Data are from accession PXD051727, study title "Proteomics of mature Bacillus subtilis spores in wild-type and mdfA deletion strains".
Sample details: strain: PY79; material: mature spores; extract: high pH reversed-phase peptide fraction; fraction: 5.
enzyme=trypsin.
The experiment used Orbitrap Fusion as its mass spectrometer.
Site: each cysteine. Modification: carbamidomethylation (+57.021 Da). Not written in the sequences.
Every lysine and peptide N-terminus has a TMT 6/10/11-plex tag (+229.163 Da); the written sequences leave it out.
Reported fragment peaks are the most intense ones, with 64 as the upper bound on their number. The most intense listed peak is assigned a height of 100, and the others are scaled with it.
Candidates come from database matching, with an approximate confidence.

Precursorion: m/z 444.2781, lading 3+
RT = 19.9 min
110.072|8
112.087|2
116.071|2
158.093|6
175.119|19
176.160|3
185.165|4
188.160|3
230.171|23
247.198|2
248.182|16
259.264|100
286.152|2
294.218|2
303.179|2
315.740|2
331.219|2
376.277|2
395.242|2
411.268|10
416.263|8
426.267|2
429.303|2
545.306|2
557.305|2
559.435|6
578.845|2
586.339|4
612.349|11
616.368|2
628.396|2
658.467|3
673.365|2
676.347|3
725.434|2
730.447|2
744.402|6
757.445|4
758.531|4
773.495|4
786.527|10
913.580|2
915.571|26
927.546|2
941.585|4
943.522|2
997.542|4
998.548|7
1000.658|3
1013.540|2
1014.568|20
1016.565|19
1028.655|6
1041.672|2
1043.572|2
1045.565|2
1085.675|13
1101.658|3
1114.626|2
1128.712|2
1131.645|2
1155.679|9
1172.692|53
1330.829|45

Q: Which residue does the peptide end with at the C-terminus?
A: It is arginine (R).

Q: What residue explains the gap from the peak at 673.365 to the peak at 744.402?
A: The gap equals 71.037 and corresponds to alanine (A), which has a residue mass of 71.037.

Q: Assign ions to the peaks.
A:
prec: 1330.829
b_4: 915.571
tag ion: 230.171
y_1: 175.119
b_6: 1085.675
b_3: 786.527
y_4: 416.263
y_7: 744.402
y_1-NH3: 158.093
b_5: 1028.655
a_1: 559.435
a_3: 758.531
a_5: 1000.658
b_2: 658.467
y_3-NH3: 286.152
immonium R-NH3: 112.087
y_3: 303.179
b_1++: 294.218
y_6: 673.365
y_5: 545.306

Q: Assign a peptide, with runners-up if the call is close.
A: KAQEIGAR, probability 99%